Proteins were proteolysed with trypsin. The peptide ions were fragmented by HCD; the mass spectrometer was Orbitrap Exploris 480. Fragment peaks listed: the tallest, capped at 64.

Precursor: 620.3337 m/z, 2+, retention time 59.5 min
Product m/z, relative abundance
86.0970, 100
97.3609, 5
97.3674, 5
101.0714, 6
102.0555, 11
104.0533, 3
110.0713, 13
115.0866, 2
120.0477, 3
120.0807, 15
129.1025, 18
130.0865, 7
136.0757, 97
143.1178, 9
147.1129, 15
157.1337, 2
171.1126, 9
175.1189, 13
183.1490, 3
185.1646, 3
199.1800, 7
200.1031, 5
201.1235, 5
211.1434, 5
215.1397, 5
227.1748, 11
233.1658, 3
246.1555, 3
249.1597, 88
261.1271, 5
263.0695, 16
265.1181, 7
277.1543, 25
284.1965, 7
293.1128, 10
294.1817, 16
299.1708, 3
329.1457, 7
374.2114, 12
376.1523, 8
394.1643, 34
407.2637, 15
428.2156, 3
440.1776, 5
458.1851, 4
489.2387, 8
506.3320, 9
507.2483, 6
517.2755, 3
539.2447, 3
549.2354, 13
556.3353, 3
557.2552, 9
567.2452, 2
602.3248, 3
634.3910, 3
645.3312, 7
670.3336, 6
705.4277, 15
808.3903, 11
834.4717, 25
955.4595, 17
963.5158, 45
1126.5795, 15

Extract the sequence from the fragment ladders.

Neutral precursor mass: 1238.653 Da, from m/z 620.3337 at charge 2+.

y ladder (C-terminus first), start = water + proton (19.018):
y1 147.1129: +128.0951 = K
y2 294.1817: +147.0688 = F
y3 407.2637: +113.0820 = L/I
y4 506.3320: +99.0683 = V
y5 634.3910: +128.0590 = Q
y6 705.4277: +71.0367 = A
y7 834.4717: +129.0440 = E
y8 963.5158: +129.0441 = E
y9 1126.5795: +163.0637 = Y
From the end of the y ladder to the whole peptide (MH+): 113.08 = L/I

The matching sequence is LYEEAQVIFK, which has a calculated mass of 1238.655 Da. The steps do not tell L from I, so the letters chosen there are not shown by the ladders.

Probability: 99%
Peaks accounted for: 147.1129 -> y1 | 294.1817 -> y2 | 407.2637 -> y3 | 506.3320 -> y4 | 634.3910 -> y5 | 705.4277 -> y6 | 834.4717 -> y7 | 963.5158 -> y8 | 1126.5795 -> y9 | 277.1543 -> b2 | 129.1025 -> y1-H2O | 130.0865 -> y1-NH3 | 249.1597 -> a2 | 200.1031 -> internal AQ | 265.1181 -> internal YE-CO | 293.1128 -> internal YE | 299.1708 -> internal AQV | 329.1457 -> internal EAQ | 428.2156 -> internal EAQV | 458.1851 -> internal EEAQ | 86.0970 -> L/I immonium | 101.0714 -> Q immonium | 102.0555 -> E immonium | 120.0807 -> F immonium | 136.0757 -> Y immonium